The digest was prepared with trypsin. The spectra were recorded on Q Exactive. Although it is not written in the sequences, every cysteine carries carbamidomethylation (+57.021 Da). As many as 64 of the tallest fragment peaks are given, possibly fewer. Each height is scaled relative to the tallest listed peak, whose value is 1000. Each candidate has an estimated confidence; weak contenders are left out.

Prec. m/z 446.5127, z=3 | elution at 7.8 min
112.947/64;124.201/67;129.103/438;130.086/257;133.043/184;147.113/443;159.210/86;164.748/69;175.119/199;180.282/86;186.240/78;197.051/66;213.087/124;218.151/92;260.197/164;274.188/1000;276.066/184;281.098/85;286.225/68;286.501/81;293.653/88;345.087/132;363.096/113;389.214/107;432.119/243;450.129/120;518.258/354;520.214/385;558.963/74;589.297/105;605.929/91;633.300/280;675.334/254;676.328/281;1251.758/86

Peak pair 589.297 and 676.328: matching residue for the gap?
Between the peaks lies a gap of 87.031, matching serine (S), for which the residue mass is 87.032.

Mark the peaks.
  175.119 y1
  274.188 y2
  389.214 y3
  518.258 y4
  589.297 y5
  676.328 y6
  276.066 b2
  363.096 b3
  450.129 b4
  345.087 b3-18
  432.119 b4-18
  133.043 a1
  213.087 internal-PD

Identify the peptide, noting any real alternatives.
{"CDSSPDSAEDVR": "firm, 99%"}

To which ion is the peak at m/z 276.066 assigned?
m/z 276.066 corresponds to b2, i.e. the first 2 residues (CD), charge 1+.

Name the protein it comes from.
Alpha-2-HS-glycoprotein (AHSG, P02765), residues 132 to 143 (not unique: other genes encoding it, 1).

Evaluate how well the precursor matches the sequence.
From the calculated m/z, 446.5140, an error of -2.9 ppm follows.